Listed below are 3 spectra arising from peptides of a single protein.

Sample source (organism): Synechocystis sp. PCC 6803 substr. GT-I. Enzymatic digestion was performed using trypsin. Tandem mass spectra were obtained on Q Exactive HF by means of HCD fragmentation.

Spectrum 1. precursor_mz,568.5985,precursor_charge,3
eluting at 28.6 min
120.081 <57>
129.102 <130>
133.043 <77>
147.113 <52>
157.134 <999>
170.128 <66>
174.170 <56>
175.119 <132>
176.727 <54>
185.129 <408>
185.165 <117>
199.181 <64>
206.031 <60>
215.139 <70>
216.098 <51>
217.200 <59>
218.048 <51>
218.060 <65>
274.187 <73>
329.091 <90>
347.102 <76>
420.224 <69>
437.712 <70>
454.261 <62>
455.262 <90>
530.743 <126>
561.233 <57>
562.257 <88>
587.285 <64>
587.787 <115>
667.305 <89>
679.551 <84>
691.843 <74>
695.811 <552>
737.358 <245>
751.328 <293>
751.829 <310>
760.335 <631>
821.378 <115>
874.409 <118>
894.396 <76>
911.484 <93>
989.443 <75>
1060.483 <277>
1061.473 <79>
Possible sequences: {"ALEGC(cam)LADHNGEYVR": 0.99}
Explained peaks: 157.134 a2, 760.335 y13++, 695.811 y12++, 185.129 b2, 751.829 y13-H2O++ isotope, 751.328 y13-H2O++, 1060.483 y9, 737.358 y6, 175.119 y1, 530.743 y9++, 874.409 y7, 329.091 internal EGC(cam)-H2O, 667.305 y11++, 133.043 imm(C(cam)), 347.102 internal EGC(cam), 989.443 y8, 274.187 y2, 437.712 y7++, 420.224 y3-NH3, 218.060 internal GC(cam), 587.285 y10++, 561.233 b11-NH3++

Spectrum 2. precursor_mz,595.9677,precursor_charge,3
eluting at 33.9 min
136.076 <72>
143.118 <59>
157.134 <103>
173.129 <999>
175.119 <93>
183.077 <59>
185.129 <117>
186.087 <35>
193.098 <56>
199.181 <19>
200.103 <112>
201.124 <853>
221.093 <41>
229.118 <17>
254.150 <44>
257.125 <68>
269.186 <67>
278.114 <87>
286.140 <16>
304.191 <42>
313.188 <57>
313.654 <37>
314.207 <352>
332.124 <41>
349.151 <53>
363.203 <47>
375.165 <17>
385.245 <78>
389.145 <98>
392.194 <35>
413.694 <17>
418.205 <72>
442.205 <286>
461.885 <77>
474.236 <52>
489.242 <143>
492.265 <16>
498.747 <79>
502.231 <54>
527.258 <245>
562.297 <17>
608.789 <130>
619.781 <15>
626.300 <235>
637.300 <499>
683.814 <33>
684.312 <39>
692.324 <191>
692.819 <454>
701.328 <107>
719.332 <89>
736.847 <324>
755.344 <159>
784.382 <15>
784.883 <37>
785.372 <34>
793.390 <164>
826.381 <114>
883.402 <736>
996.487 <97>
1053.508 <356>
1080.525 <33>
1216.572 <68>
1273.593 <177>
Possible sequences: {"SLLAQGYGIGAEHANER": 0.99}
Explained peaks: 173.129 a2, 201.124 b2, 883.402 y8, 637.300 y12++, 692.819 y13-NH3++, 1053.508 y10, 314.207 b3, 736.847 y14++, 442.205 y8++, 527.258 y10++, 626.300 y5, 692.324 y13-H2O++, 1273.593 y12, 793.390 y15++, 755.344 y6, 489.242 y4, 608.789 y11++, 185.129 internal LA, 826.381 y7, 200.103 internal AQ, 701.328 y13++, 157.134 internal LA-CO, 996.487 y9, 175.119 y1, 278.114 internal GYG, 498.747 y9++, 385.245 b4, 136.076 imm(Y), 418.205 y3, 257.125 internal AQG, 1216.572 y11, 313.188 internal LAQ, 193.098 internal GY-CO, 349.151 internal QGY, 221.093 internal GY, 784.883 y15-NH3++, 313.654 y5++, 186.087 internal QG, 413.694 y7++, 784.382 y15-H2O++

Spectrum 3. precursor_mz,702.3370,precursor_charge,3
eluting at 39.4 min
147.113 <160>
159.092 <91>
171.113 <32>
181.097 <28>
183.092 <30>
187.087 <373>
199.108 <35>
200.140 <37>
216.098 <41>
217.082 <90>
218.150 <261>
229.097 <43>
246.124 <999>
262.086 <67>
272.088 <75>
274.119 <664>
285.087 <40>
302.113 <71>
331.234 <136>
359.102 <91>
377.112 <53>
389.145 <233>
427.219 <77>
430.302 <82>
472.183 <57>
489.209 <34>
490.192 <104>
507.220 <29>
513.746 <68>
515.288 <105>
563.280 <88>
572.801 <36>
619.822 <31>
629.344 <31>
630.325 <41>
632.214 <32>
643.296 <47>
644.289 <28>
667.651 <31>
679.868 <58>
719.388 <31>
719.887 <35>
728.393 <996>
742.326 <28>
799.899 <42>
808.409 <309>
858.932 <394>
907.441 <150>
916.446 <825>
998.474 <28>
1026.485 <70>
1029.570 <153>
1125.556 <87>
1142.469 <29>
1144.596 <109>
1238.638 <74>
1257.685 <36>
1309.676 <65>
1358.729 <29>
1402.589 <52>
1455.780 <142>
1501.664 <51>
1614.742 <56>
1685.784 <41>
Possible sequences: {"SWDTC(cam)PTIDGGREAEVLAK": 0.99}
Explained peaks: 246.124 a2, 728.393 y14++, 916.446 y17++, 274.119 b2, 858.932 y16++, 808.409 y15++, 218.150 y2, 389.145 b3, 147.113 y1, 1029.570 y10, 907.441 y17-H2O++, 1455.780 y14, 331.234 y3, 1144.596 y11, 515.288 y10++, 490.192 b4, 359.102 internal DTC(cam)-H2O, 159.092 imm(W), 217.082 internal DT, 430.302 y4, 427.219 internal PTID, 302.113 internal WD, 262.086 internal TC(cam), 679.868 y13++, 472.183 b4-H2O, 377.112 internal DTC(cam), 799.899 y15-NH3++, 200.140 y2-H2O, 572.801 y11++, 1257.685 y12, 199.108 internal PT, 719.887 y14-NH3++, 171.113 internal PT-CO, 632.214 b5-H2O, 629.344 y12++, 719.388 y14-H2O++, 1358.729 y13, 181.097 internal PT-H2O

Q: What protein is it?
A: Carboxysome assembly protein CcmM (ccmM, P72758).

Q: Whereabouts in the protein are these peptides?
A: SLLAQGYGIGAEHANER (253-269), SWDTCPTIDGGREAEVLAK (510-528), ALEGCLADHNGEYVR (653-667).

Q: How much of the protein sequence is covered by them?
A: A total of 51 of 687 residues (7%).